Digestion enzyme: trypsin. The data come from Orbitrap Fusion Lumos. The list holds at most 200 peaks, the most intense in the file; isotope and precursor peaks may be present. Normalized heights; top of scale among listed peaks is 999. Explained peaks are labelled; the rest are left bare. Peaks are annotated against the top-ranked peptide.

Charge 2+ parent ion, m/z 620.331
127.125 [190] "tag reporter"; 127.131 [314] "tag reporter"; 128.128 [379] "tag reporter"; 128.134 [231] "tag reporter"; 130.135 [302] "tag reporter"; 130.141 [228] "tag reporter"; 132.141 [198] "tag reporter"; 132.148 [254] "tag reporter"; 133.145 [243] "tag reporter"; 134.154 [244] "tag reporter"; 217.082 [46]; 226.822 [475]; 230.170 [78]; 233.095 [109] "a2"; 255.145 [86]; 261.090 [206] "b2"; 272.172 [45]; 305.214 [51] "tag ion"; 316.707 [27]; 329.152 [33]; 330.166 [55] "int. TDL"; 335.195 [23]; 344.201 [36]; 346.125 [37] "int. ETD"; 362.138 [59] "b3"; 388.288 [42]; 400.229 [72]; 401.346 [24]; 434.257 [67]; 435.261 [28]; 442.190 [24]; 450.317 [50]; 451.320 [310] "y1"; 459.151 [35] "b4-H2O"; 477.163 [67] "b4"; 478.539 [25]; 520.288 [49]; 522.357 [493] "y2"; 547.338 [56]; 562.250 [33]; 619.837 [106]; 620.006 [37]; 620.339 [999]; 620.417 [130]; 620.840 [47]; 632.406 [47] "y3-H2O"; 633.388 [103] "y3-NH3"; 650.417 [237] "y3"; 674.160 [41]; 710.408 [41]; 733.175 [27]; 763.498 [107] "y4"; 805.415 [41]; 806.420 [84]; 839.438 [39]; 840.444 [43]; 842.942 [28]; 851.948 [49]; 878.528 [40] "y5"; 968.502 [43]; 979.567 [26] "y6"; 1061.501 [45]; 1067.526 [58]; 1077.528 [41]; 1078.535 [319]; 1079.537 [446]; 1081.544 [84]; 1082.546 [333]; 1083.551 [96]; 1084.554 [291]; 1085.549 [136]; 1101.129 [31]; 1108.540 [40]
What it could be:
1. METDLQAK[TMTpro] (0.99)
Modifications: a TMTpro tag on K8
Formula: C46[13C]7H91N11[15N]2O18S
Calculated mass: 1238.6501 Da
Explained intensity: 48%
Cleavages seen: 6 of 7
Order taken from the database: M1-E2